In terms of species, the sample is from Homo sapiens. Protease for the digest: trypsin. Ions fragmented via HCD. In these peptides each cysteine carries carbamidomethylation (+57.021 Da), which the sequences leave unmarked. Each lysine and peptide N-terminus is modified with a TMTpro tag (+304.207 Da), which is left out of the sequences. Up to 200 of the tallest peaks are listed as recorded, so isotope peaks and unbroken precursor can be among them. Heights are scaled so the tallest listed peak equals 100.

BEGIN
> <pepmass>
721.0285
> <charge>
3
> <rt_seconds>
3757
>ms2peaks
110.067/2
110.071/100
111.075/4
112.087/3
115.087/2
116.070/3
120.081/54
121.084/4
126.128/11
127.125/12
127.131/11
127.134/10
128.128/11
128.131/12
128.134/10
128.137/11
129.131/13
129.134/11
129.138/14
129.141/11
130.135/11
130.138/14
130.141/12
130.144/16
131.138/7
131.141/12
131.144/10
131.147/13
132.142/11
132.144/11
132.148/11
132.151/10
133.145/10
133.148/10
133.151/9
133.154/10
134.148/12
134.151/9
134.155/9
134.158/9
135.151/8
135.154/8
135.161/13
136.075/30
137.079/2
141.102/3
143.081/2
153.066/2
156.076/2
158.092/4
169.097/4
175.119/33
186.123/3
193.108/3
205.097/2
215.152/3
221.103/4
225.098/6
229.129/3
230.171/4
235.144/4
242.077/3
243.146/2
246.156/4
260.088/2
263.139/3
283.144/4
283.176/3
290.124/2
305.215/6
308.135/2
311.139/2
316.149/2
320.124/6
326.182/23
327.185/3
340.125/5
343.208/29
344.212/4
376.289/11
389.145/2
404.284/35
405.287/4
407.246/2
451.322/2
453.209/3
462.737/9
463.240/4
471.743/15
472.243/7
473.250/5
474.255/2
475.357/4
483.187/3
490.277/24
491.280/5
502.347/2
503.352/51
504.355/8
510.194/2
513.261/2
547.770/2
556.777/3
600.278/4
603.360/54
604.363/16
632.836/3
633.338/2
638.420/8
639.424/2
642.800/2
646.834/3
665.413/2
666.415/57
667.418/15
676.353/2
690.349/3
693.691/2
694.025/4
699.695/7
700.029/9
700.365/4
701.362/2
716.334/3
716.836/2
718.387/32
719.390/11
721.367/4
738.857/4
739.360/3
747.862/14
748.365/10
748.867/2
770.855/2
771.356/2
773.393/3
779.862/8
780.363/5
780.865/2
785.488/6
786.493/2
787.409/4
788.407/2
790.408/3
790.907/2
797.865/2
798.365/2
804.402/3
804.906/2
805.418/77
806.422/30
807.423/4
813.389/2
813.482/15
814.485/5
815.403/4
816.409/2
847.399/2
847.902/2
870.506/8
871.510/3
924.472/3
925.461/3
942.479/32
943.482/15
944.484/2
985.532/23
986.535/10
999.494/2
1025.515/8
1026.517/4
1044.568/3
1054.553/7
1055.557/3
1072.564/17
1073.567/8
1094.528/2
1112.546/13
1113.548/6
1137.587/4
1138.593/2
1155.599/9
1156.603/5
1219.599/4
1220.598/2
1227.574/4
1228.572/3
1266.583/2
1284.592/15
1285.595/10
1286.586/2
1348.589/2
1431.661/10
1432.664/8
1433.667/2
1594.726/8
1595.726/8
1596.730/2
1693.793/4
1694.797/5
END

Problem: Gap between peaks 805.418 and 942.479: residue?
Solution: Between the peaks lies a gap of 137.061, matching histidine (H), for which the residue mass is 137.059.

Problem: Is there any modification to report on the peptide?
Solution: Yes, it has oxidation on M8.

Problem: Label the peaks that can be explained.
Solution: y1 +R at 175.12 | y2 +A at 246.16 | y3 +P at 343.21 | y4 +F at 490.28 | y5 +I at 603.36 | y6 +D at 718.39 | y7 +S at 805.42 | y8 +H at 942.48 | y8^2+ at 471.74 | y12 at 1348.59 | b1 +V at 404.28 | b2 +V at 503.35 | b3 +Y at 666.42 | b4 +F at 813.48 | b5 +G at 870.51 | b6 +D at 985.53 | b7 +S at 1072.56 | b8 +M[Oxidation] at 1219.60 | b11^2+ +HSD at 779.86 | y1-NH3 at 158.09 | y2-NH3 at 229.13 | y3-NH3 at 326.18 | y7-H2O at 787.41 | y8-H2O at 924.47 | y8-H2O^2+ at 462.74 | y9-CH4SO at 1025.52 | y10-CH4SO at 1112.55 | y11-CH4SO at 1227.57 | y12-CH4SO at 1284.59 | y13-CH4SO at 1431.66 | y14-CH4SO at 1594.73 | y15-CH4SO at 1693.79 | b7-H2O at 1054.55 | b8-CH4SO at 1155.60 | b11-H2O^2+ at 770.86 | a1 at 376.29 | a2 at 475.36 | a3 at 638.42 | a4 at 785.49 | a7 at 1044.57 | precursor-CH4SO^3+ at 699.70 | int. PA-CO at 141.10 | int. PA at 169.10 | int. FG at 205.10 | int. HS at 225.10 | int. VY-CO at 235.14 | int. GDS-H2O at 242.08 | int. GDS at 260.09 | int. VY at 263.14 | int. YF-CO at 283.14 | int. YF at 311.14 | int. SDI at 316.15 | int. FGD at 320.12 | int. HSD at 340.13 | int. HSDI at 453.21 | int. YFGD at 483.19 | immonium H at 110.07 | immonium R-NH3 at 112.09 | immonium F at 120.08 | immonium Y at 136.08 | tag ion at 305.22 | reporter ion at 126.13 | reporter ion at 127.13 | reporter ion at 127.13 | reporter ion at 127.13 | reporter ion at 128.13 | reporter ion at 128.13 | reporter ion at 128.13 | reporter ion at 128.14 | reporter ion at 129.13 | reporter ion at 129.13 | reporter ion at 129.14 | reporter ion at 129.14 | reporter ion at 130.14 | reporter ion at 130.14 | reporter ion at 130.14 | reporter ion at 130.14 | reporter ion at 131.14 | reporter ion at 131.14 | reporter ion at 131.14 | reporter ion at 131.15 | reporter ion at 132.14 | reporter ion at 132.14 | reporter ion at 132.15 | reporter ion at 132.15 | reporter ion at 133.15 | reporter ion at 133.15 | reporter ion at 133.15 | reporter ion at 133.15 | reporter ion at 134.15 | reporter ion at 134.15 | reporter ion at 134.16 | reporter ion at 134.16 | reporter ion at 135.15 | reporter ion at 135.15 | reporter ion at 135.16 | immonium H isotope at 111.08 | immonium F isotope at 121.08 | immonium Y isotope at 137.08 | y3-NH3 isotope at 327.19 | y3 isotope at 344.21 | b1 isotope at 405.29 | y8-H2O^2+ isotope at 463.24 | y8^2+ isotope at 472.24 | y4 isotope at 491.28 | b2 isotope at 504.36 | y5 isotope at 604.36 | a3 isotope at 639.42 | b3 isotope at 667.42 | precursor-CH4SO^3+ isotope at 700.03 | precursor-CH4SO^3+ 2nd isotope at 700.37 | y6 isotope at 719.39 | b11-H2O^2+ isotope at 771.36 | b11^2+ isotope at 780.36 | b11^2+ 2nd isotope at 780.87 | a4 isotope at 786.49 | y7-H2O isotope at 788.41 | y7 isotope at 806.42 | y7 2nd isotope at 807.42 | b4 isotope at 814.49 | b5 isotope at 871.51 | y8 isotope at 943.48 | y8 2nd isotope at 944.48 | b6 isotope at 986.54 | y9-CH4SO isotope at 1026.52 | b7-H2O isotope at 1055.56 | b7 isotope at 1073.57 | y10-CH4SO isotope at 1113.55 | b8-CH4SO isotope at 1156.60 | b8 isotope at 1220.60 | y11-CH4SO isotope at 1228.57 | y12-CH4SO isotope at 1285.60 | y13-CH4SO isotope at 1432.66 | y13-CH4SO 2nd isotope at 1433.67 | y14-CH4SO isotope at 1595.73 | y14-CH4SO 2nd isotope at 1596.73 | y15-CH4SO isotope at 1694.80

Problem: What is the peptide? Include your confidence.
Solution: VVYFGDSM[Oxidation]HSDIFPAR, probability 0.99

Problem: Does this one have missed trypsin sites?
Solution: There are none.

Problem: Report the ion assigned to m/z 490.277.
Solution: At m/z 490.277: y4, corresponding to the last 4 residues (FPAR), charge 1+.

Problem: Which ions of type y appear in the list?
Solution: y1, y2, y3, y4, y5, y6, y7, y8 and y12.

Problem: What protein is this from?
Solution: 5'-nucleotidase domain-containing protein 1 (NT5DC1, Q5TFE4), residues 308 to 323.